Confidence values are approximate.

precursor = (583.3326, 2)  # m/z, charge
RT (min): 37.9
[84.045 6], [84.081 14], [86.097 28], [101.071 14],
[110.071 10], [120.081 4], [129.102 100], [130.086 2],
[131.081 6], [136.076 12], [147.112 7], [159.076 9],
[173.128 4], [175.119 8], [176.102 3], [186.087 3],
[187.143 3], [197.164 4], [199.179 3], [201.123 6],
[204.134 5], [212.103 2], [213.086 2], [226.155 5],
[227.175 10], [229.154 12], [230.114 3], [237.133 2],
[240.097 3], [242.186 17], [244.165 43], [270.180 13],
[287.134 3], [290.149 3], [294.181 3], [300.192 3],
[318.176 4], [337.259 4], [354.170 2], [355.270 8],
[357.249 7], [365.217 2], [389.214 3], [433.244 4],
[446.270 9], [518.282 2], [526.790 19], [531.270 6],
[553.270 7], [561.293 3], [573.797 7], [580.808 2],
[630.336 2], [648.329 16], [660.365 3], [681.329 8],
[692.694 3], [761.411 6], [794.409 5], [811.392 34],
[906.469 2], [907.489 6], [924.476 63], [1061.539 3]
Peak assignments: immonium K-NH3 at 84.08, immonium L/I at 86.10, immonium Y at 136.08, y1 at 175.12, b2 at 242.19, b5-H2O^2 at 294.18, b3-H2O at 337.26, b3 at 355.27, y4 at 446.27, y9^2 at 526.79, y5 at 561.29, y6 at 648.33, y7 at 811.39, y8-H2O at 906.47, y8 at 924.48
Hits:
1. IKLYSDSLAR, high, 99%
Monoisotopic mass: 1164.6503 Da
Intensity explained: 39%
Bond coverage: 7 of 9
Observed mass: 1164.651 Da
Likely interfering peptide: TGQTVVVHYTGTLANGK, 3+, precursor 582.64. Ions: y1 at 147.11, b2 at 159.08, y2 at 204.13, b3 at 287.13, y3 at 318.18, y4 at 389.21, y7 at 660.37, y8 at 761.41, y10 at 1061.54

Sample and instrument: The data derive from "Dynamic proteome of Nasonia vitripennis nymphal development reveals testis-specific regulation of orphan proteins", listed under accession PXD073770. The material is from Nasonia vitripennis. Proteolytic enzyme: trypsin. Acquisition instrument: Q Exactive HF.